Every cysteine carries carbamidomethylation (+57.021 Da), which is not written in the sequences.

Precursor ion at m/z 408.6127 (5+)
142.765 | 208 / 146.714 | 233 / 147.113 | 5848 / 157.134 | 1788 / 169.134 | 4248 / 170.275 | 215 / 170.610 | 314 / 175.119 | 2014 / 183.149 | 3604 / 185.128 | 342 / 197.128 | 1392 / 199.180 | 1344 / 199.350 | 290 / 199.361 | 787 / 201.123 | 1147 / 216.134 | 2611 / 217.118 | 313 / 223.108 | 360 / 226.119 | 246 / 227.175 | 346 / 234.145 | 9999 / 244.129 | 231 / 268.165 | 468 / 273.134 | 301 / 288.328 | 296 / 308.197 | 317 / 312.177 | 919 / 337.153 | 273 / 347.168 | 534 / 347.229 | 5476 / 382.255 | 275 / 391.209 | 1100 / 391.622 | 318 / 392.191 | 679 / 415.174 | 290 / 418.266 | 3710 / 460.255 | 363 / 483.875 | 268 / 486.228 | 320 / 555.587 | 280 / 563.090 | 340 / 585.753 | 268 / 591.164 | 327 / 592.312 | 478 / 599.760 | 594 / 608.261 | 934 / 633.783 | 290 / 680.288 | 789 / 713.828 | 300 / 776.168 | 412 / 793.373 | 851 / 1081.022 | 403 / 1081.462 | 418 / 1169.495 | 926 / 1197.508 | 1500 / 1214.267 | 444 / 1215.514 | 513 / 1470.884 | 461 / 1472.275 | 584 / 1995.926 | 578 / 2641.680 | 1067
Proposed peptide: EDKYGAHNYHPLPVALSK
Probability correct: 90%
Competing matches: none found
Elemental formula: C93H139N25O27
Theoretical neutral mass: 2038.0272 Da
Error: -0.1 ppm
Matched intensity: 62%
Cleavages seen: 5 of 17
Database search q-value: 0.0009
Order not shown by the fragments: E1-H10, P11-V14
Fragment ions: 147.113 y1 | 157.134 int. AL-CO | 169.134 int. PV-CO | 185.128 int. AL | 197.128 int. PV | 201.123 y4-NH3^2+ | 216.134 y2-H2O | 217.118 y2-NH3 | 234.145 y2 | 244.129 int. DK | 268.165 int. PVA | 308.197 int. PLP | 347.229 y3 | 415.174 int. HNY | 418.266 y4 | 608.261 b10^2+ | 1197.508 b10-H2O | 1215.514 b10

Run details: The sample analysed here came from Schistosoma mansoni. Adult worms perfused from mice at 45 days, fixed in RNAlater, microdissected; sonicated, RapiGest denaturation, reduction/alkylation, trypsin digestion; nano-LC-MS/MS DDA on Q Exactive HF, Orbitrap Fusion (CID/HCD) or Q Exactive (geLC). The sample: material: esophageal fragment; time: adult, 45 days after mouse infection. Enzyme: trypsin.